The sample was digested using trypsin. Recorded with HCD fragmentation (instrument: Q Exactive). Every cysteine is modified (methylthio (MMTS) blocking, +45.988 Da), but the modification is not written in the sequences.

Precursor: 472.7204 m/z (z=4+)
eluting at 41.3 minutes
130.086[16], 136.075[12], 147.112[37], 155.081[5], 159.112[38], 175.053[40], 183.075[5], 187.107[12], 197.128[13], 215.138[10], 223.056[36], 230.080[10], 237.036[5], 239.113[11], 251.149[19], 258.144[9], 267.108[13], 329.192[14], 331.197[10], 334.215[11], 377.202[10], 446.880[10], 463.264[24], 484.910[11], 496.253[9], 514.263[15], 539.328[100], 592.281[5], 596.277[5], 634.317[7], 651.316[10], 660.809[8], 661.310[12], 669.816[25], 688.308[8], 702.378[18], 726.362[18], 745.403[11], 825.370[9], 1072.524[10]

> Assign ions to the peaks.
y1 147.112
y3 377.202
y4 514.263
y5 651.316
y9 1072.524
y11^2 669.816
y11^3 446.880
y12^2 726.362
y15^3 596.277
y1-NH3 130.086
y2-H2O 258.144
y4-H2O 496.253
y10-H2O^2 592.281
y11-H2O^2 660.809
a2 223.056
y11-H2O^2 M+1 661.310

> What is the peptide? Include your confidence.
* TCSVLHEGLHNHHTEK [high]

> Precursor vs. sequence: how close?
The theoretical value, m/z 472.7202, yields a relative error of +0.5 ppm.

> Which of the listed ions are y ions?
y1, y3, y4, y5, y9, y11, y12 and y15.